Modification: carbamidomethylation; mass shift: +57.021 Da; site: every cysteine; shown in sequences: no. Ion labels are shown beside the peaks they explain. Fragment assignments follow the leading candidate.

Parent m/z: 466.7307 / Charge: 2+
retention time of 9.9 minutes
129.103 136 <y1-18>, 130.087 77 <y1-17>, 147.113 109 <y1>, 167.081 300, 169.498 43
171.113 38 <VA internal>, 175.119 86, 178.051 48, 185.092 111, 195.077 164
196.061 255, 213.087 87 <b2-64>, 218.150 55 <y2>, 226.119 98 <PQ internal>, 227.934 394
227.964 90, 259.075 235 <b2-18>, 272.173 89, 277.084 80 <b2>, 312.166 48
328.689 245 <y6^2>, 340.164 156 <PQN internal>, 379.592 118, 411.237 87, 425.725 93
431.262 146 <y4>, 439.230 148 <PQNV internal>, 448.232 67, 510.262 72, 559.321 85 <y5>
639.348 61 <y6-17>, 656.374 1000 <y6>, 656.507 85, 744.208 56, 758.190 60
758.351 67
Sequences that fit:
  EM[+15.9949]PQNVAK (99%)
Mods: oxidation on M2
Monoisotopic mass: 931.4433 Da
Error: +3.8 ppm
Intensity explained: 54%
Precursor neutral mass: 931.447 Da

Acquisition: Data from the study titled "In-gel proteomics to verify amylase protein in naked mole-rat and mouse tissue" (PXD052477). Organisms in this study: Mus musculus and Heterocephalus glaber. Experimental condition: extract: in-gel tryptic digest. The peptides come from proteins digested with trypsin. Which instrument and fragmentation? Orbitrap Exploris 480 and HCD.